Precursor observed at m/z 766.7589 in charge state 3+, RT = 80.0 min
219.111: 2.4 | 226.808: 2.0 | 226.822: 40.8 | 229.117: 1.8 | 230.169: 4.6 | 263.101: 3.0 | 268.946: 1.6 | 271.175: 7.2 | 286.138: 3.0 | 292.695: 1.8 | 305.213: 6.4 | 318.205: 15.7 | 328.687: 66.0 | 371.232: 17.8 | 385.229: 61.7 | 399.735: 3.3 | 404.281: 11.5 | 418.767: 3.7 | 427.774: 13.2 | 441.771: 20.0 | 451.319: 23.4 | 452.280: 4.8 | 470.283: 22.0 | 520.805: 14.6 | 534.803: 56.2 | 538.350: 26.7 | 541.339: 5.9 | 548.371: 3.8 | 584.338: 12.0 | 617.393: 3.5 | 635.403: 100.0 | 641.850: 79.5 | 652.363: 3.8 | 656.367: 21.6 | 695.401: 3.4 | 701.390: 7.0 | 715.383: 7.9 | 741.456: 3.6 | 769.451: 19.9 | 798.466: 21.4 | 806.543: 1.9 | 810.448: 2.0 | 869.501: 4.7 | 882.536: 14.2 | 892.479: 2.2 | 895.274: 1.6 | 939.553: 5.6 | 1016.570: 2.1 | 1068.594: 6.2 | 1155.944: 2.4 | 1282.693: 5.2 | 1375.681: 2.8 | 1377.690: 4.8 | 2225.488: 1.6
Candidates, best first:
1. (+304.21)-VHDLIGEVDFAYPSK(+304.21) | 0.99
Chemical formula: C94[13C]14H166N20[15N]4O30
Calculated mass: 2297.2553 Da
Bond coverage: 14 of 14
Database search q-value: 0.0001
Neutral mass: 2297.255 Da
Stretches of unproven order: none
Fragment ions: y3 = 635.403; b9^2+ = 641.850; b3^2+ = 328.687; b4^2+ = 385.229; b7^2+ = 534.803; y2 = 538.350; y1 = 451.319; b6^2+ = 470.283; b3 = 656.367; y4 = 798.466; b5^2+ = 441.771; b4 = 769.451; y3^2+ = 318.205; b5 = 882.536; b8^2+ = 584.338; b1 = 404.281; b10^2+ = 715.383; b2^2+ = 271.175; tag ion = 305.213; b7 = 1068.594; b2 = 541.339; b6 = 939.553; b9 = 1282.693; y5 = 869.501; a4 = 741.456; y3-H2O = 617.393; y4^2+ = 399.735; internal-GEV = 286.138; internal-DF = 263.101; internal-FA = 219.111; y6 = 1016.570; internal-DL = 229.117

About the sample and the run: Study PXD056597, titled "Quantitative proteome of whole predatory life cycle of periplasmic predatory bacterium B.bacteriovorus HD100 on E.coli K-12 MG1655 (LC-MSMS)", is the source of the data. Sample: Bdellovibrio bacteriovorus HD100. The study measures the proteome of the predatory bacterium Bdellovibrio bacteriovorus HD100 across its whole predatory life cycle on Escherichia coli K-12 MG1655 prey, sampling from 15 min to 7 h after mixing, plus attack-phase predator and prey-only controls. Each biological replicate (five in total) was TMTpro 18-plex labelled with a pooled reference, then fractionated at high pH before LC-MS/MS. Sample details: strain: HD100 and K-12 MG1655; material: cell pellet; genotype: wild type; medium: Ca/HEPES buffer. Digestion: trypsin. Mass spectrometer used: Orbitrap Fusion Lumos.